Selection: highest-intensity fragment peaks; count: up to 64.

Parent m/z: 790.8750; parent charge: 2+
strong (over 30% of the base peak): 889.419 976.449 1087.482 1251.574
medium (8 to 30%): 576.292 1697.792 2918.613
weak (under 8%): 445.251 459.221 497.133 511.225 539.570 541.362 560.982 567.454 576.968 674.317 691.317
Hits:
* ESIFQSPTDMGVNR - probable, 90%
Chemical formula: C66H105N19O24S
Calculated monoisotopic mass: 1579.7301 Da
Error: +3.4 ppm
Share of listed intensity explained: 87%
Backbone bonds with an ion: 6 of 13
From protein: UPF0371 protein CD630_08980 (CD630_08980, Q18A92)
Protein positions: 271-284
Stretches of unproven order: E1-I3, F4-Q5, P7-T8, G11-R14
Matched peaks:
- y4, 445.251
- b4-H2O, 459.221
- y5, 576.292
- b6-H2O, 674.317
- y6, 691.317
- y8, 889.419
- y9, 976.449
- y10-NH3, 1087.482
- y11, 1251.574

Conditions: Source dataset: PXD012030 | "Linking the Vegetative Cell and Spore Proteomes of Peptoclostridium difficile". The sample was prepared from Clostridioides difficile 630. The sample: strain: 630; method: 15N metabolic labelling; ZIC-HILIC fractionation; nanoLC FT-ICR MS/MS. The protein sample was treated with trypsin for digestion.